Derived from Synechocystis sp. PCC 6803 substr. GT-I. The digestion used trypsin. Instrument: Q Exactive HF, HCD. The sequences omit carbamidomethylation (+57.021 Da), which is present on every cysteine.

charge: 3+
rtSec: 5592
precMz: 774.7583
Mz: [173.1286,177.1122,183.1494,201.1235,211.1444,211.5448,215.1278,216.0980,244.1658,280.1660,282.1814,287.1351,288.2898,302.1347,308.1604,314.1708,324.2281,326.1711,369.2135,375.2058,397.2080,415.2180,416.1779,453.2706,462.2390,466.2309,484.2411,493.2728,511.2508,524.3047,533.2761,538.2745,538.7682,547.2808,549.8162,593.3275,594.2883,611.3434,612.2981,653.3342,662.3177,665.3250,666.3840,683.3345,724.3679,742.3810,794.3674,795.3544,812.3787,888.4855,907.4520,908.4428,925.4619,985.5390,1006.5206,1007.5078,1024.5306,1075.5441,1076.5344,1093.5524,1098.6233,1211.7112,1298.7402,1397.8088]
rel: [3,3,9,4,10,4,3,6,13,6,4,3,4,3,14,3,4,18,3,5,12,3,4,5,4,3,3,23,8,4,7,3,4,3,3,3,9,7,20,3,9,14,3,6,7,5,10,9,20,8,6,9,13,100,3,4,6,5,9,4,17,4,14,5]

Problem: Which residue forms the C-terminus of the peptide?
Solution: The residue is lysine (K).

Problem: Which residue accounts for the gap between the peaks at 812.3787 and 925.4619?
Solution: The gap equals 113.0832 and corresponds to leucine or isoleucine (L/I), which has a residue mass of 113.0841.

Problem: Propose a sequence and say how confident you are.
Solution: (-17.03)-QTLANTAELVSILPLIEASMPK
Estimated confidence: 99%
Next best: none found

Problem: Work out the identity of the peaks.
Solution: 173.1286 is int(SI-CO), 183.1494 is int(LP-CO), 201.1235 is int(SI), 211.1444 is int(LP), 216.0980 is int(NT), 244.1658 is y2, 287.1351 is int(ANT), 302.1347 is int(TAE), 308.1604 is b3-H2O, 314.1708 is int(AEL), 324.2281 is int(ILP), 326.1711 is b3, 369.2135 is a4, 375.2058 is y3, 397.2080 is b4, 415.2180 is int(TAEL), 416.1779 is int(NTAE), 453.2706 is int(PLIE), 462.2390 is y4, 493.2728 is y9^2+, 511.2508 is b5, 524.3047 is int(PLIEA), 533.2761 is y5, 549.8162 is y10^2+, 594.2883 is b6-H2O, 611.3434 is int(PLIEAS), 612.2981 is b6, 662.3177 is y6, 665.3250 is b7-H2O, 683.3345 is b7, 794.3674 is b8-H2O, 795.3544 is b8-NH3, 812.3787 is b8, 888.4855 is y8, 907.4520 is b9-H2O, 908.4428 is b9-NH3, 925.4619 is b9, 985.5390 is y9, 1006.5206 is b10-H2O, 1007.5078 is b10-NH3, 1024.5306 is b10, 1093.5524 is b11-H2O, 1098.6233 is y10, 1211.7112 is y11, 1298.7402 is y12, 1397.8088 is y13

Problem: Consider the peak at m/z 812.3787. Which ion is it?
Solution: The signal at m/z 812.3787 corresponds to b8, namely the first 8 residues (QTLANTAE), charge 1+.

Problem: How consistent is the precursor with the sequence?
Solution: The mass error is -0.9 ppm, as the calculated m/z is 774.7590.

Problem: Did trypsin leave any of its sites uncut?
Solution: Missed sites: 0.